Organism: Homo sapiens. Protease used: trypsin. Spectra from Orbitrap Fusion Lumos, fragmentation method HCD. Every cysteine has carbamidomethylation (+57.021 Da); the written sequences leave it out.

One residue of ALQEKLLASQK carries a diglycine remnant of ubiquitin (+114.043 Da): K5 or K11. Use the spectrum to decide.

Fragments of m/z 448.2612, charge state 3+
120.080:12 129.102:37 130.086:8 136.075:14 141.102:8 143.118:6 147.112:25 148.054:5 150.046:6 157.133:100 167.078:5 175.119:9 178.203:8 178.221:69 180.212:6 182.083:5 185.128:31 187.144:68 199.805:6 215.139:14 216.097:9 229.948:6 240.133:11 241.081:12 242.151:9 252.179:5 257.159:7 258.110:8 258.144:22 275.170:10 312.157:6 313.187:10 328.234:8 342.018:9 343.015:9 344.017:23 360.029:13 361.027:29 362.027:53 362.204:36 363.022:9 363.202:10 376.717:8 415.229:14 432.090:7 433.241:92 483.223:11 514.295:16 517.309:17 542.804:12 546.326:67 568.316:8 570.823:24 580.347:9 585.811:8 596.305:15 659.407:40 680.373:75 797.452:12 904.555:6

ALQEK[GG]LLASQK, with K5 as the site. Localization to K5 is in line with y4 at 433.241, y5 at 546.326 and y6 at 659.407; localization to K11 is not.

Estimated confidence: secure
Fragment annotation: y1-H2O (129.102); y1-NH3 (130.086); y1 (147.112); a2 (157.133); b2 (185.128); int(SQ) (216.097); int(LQ) (242.151); y2-H2O (257.159); int(QE) (258.110); y2-NH3 (258.144); y2 (275.170); b3 (313.187); y3 (362.204); y4-H2O (415.229); y4 (433.241); y5 (546.326); y9-H2O 2+ (570.823); y6 (659.407); b6 (797.452)